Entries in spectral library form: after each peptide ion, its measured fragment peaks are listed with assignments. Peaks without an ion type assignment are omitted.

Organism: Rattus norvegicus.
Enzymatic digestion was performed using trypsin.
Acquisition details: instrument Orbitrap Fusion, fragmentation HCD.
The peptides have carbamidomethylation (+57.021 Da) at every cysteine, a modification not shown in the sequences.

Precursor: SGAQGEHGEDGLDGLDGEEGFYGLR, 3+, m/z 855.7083
120.081 92 immonium F
136.076 167 immonium Y
143.118 105 int(GL-CO)
145.061 104 b2
171.113 64 int(GL)
173.056 60 int(DG)
175.119 151 y1
216.098 62 b3
286.141 130 int(DGL)
344.154 58 b4
345.226 259 y3
401.166 105 int(DGLD)
476.736 231 y8-H2O(2+)
508.292 306 y4
513.196 106 b11(2+)
627.257 101 b13(2+)
646.767 87 b14-H2O(2+)
655.356 98 y5
655.769 201 b14(2+)
667.273 79 b7
712.380 815 y6
724.298 97 b8
769.818 76 b16(2+)
841.416 637 y7
853.332 120 b9
968.370 173 b10
970.457 209 y8
1009.453 85 y19-H2O(2+)
1010.461 100 y9-NH3
1025.395 266 b11
1027.487 628 y9
1124.503 91 y10-H2O
1138.475 187 b12
1142.512 999 y10
1253.504 251 b13
1293.514 72 b14-NH3
1310.511 353 b14
1423.617 89 b15
1427.639 111 y13
Conf.: 99%

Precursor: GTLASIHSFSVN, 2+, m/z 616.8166
110.072 39 immonium H
116.034 26 y1-NH3
120.081 24 immonium F
131.082 92 a2
133.061 999 y1
141.066 37 b2-H2O
159.076 100 b2
159.113 39 int(SV-CO)
185.129 33 int(LA)
187.108 48 int(SV)
215.103 46 y2-NH3
232.129 132 y2
254.150 311 b3-H2O
272.160 99 b3
338.182 37 int(SIH)
343.199 38 b4
409.221 48 int(ASIH)
412.220 26 b5-H2O
425.216 31 int(SIHS)
481.242 27 y9(2+)
492.252 38 b10-H2O(2+)
680.375 82 b7
690.319 86 y6
749.390 24 b8-H2O
767.404 75 b8
803.408 35 y7
873.408 50 y8-NH3
890.437 146 y8
896.466 59 b9-H2O
914.474 93 b9
944.449 70 y9-NH3
961.475 200 y9
983.494 297 b10-H2O
1001.505 240 b10
1074.567 45 y10
1082.564 175 b11-H2O
1100.576 68 b11
Conf.: 99%